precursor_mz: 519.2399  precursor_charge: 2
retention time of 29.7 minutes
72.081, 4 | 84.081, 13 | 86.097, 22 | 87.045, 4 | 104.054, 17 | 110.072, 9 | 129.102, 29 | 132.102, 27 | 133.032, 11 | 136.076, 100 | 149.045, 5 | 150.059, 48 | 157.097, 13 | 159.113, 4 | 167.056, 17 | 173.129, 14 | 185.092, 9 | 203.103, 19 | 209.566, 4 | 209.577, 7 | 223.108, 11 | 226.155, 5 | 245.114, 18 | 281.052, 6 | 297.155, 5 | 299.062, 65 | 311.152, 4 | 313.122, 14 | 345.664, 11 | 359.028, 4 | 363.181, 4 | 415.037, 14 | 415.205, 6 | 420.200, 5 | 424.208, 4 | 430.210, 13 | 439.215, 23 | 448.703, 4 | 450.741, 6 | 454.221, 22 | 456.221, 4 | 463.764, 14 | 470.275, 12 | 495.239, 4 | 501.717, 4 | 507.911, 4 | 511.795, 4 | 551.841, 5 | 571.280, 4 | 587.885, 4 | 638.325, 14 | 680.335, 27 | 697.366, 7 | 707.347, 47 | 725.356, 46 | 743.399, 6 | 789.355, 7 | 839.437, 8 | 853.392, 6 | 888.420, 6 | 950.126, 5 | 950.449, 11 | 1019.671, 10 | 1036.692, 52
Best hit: SPKPNNSYM, 99%
Chemical formula: C44H68N12O15S
Theoretical neutral mass: 1036.4648 Da
Matched intensity: 37%
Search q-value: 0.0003
Observed mass: 1036.465 Da
Peak assignments:
mz,ion
150.06,y1
313.12,y2
853.39,y7
185.09,b2
638.33,b6
725.36,b7
363.18,b7^2
888.42,b8
311.15,b6-17^2
707.35,b7-18
157.10,a2
697.37,a7
84.08,K-17 immonium
104.05,M immonium
136.08,Y immonium

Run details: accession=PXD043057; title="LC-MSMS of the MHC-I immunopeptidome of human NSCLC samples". Sample from Homo sapiens. Sample details: material: lung tumor tissue; clinical group: non-small cell lung carcinoma; extract: MHC class I immunoprecipitation (W6/32), eluted peptides. The analysis was done without digesting the sample with a protease. The mass spectrometer was orbitrap.